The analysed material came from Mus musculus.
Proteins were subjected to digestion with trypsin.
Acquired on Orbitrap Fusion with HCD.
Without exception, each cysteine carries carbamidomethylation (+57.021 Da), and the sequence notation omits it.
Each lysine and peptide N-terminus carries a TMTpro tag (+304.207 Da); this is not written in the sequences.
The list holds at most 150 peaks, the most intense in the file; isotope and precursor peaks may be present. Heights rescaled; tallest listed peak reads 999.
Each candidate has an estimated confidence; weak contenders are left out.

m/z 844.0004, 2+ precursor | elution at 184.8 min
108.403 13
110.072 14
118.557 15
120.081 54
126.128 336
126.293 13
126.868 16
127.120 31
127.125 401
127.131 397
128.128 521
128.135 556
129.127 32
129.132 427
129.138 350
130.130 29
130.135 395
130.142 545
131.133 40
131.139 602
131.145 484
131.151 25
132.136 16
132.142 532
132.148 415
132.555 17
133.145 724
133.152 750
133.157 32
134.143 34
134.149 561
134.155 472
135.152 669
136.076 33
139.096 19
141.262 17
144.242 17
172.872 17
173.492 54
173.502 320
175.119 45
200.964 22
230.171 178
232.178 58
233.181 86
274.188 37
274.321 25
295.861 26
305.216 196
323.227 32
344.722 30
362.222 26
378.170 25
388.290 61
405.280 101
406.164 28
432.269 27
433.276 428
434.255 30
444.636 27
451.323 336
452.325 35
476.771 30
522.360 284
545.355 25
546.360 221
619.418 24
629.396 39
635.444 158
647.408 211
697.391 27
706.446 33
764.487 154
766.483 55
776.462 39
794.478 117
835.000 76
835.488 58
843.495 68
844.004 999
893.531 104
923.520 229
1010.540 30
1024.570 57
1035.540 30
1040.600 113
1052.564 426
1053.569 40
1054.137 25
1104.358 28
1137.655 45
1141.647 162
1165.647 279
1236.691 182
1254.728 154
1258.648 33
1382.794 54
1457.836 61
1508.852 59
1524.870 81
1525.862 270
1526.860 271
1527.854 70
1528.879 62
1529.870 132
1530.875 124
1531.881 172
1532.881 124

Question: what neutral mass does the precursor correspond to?
M = (m/z − 1.00728) × 2 = 1685.986 Da.

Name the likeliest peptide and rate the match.
1) QLTFEEIAK (99%)

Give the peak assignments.
  451.323 y1
  522.360 y2
  635.444 y3
  764.487 y4
  893.531 y5
  1040.600 y6
  1141.647 y7
  1254.728 y8
  433.276 b1
  546.360 b2
  647.408 b3
  794.478 b4
  923.520 b5
  1052.564 b6
  1165.647 b7
  1236.691 b8
  629.396 b3-H2O
  776.462 b4-H2O
  1035.540 b6-NH3
  405.280 a1
  619.418 a3
  766.483 a4
  1024.570 a6
  1137.655 a7
  835.000 prec-H2O++
  835.488 prec-NH3++
  844.004 prec++
  378.170 int TFE
  406.164 int FEE
  120.081 F immonium
  305.216 whole tag
  126.128 reporter ion
  127.120 reporter ion
  127.125 reporter ion
  127.131 reporter ion
  128.128 reporter ion
  128.135 reporter ion
  129.127 reporter ion
  129.132 reporter ion
  129.138 reporter ion
  130.130 reporter ion
  130.135 reporter ion
  130.142 reporter ion
  131.133 reporter ion
  131.139 reporter ion
  131.145 reporter ion
  131.151 reporter ion
  132.136 reporter ion
  132.142 reporter ion
  132.148 reporter ion
  133.145 reporter ion
  133.152 reporter ion
  133.157 reporter ion
  134.143 reporter ion
  134.149 reporter ion
  134.155 reporter ion
  135.152 reporter ion
  452.325 y1 M+1
  1053.569 b6 M+1

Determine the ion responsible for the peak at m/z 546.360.
Ion b2 is the peak at m/z 546.360: the first 2 residues (QL), charge 1+.

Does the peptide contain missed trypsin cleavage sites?
Zero missed sites.

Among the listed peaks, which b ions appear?
b1, b2, b3, b4, b5, b6, b7 and b8.